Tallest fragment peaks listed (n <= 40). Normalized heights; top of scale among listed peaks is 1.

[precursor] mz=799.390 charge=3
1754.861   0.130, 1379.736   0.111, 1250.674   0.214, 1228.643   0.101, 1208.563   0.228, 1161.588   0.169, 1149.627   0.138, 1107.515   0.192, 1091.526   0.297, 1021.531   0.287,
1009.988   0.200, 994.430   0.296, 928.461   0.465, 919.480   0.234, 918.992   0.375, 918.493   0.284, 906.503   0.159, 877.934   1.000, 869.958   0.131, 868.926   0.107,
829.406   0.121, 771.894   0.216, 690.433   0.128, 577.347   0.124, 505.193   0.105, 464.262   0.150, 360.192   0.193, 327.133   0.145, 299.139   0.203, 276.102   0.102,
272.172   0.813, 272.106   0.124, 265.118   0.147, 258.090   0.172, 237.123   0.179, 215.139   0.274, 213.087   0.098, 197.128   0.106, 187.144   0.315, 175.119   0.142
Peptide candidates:
#1 LTYYTPDYETKDTDILAAFR (almost certain, 99%)
Theoretical neutral mass: 2395.1584 Da
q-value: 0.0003
Residues the ladder does not order: L1-T2, Y8-E9, T13-D14, A17-F19
Marked peaks:
| m/z | ion |
|---|---|
| 877.934 | y(15)^2 |
| 928.461 | y(16)^2 |
| 187.144 | a(2) |
| 1091.526 | y(18)^2 |
| 1021.531 | y(9) |
| 215.139 | b(2) |
| 771.894 | y(13)^2 |
| 1250.674 | y(11) |
| 299.139 | int(YY-28) |
| 1009.988 | y(17)^2 |
| 360.192 | b(3)-18 |
| 237.123 | int(TY-28) |
| 906.503 | y(8) |
| 464.262 | y(4) |
| 265.118 | int(TY) |
| 327.133 | int(YY) |
| 175.119 | y(1) |
| 1149.627 | y(10) |
| 1754.861 | y(15) |
| 690.433 | y(6) |
| 577.347 | y(5) |
| 829.406 | y(14)^2 |
| 868.926 | y(15)-18^2 |
| 197.128 | b(2)-18 |
| 505.193 | int(PDYE) |
| 213.087 | int(PD) |

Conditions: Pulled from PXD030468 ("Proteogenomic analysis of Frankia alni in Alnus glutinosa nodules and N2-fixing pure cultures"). Sample conditions: organism: Frankia alni; strain: ACN14a. Protein cleavage by trypsin. Measurements were performed with Q Exactive HF as the instrument.